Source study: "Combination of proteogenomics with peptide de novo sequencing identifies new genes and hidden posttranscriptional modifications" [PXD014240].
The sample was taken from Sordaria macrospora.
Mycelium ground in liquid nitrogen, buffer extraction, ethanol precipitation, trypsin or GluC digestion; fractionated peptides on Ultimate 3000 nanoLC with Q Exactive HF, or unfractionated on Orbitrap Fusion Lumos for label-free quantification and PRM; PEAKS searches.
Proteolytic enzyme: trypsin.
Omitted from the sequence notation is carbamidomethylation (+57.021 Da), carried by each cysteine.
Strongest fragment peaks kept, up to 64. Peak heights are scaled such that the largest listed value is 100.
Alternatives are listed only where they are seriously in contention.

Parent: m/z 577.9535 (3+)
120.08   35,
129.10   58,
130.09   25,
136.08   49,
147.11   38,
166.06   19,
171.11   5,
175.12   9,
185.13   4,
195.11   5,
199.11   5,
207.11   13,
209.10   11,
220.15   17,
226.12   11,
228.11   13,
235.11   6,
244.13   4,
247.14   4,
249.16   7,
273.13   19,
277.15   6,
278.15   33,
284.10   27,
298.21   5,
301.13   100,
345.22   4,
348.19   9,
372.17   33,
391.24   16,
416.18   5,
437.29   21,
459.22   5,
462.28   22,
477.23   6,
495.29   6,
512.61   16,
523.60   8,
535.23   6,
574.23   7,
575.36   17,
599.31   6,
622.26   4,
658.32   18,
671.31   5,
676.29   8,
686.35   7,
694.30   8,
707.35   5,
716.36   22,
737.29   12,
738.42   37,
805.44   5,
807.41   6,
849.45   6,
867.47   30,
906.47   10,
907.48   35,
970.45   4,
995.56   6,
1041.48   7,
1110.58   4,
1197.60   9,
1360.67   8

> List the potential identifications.
YHAYSDKEYLALMK
Conf.: 99%

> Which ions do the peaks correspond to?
[(301.13, "b2"), (129.10, "y1-H2O"), (136.08, "immonium Y"), (147.11, "y1"), (738.42, "y6"), (372.17, "b3"), (278.15, "y2"), (867.47, "y7"), (130.09, "y1-NH3"), (716.36, "y12^2+"), (462.28, "y4"), (273.13, "a2"), (575.36, "y5"), (391.24, "y3"), (207.11, "int AY-CO"), (737.29, "b6"), (209.10, "int HA"), (1197.60, "y10"), (348.19, "int YLA"), (523.60, "y13^3+"), (1360.67, "y11"), (249.16, "int YL-CO"), (235.11, "int AY"), (995.56, "y8"), (599.31, "y10^2+"), (477.23, "int EYLA"), (849.45, "y7-H2O"), (277.15, "int YL"), (535.23, "b4"), (671.31, "b11^2+"), (707.35, "y12-H2O^2+"), (298.21, "int LAL"), (622.26, "b5"), (185.13, "int LA"), (244.13, "int DK"), (1110.58, "y9")]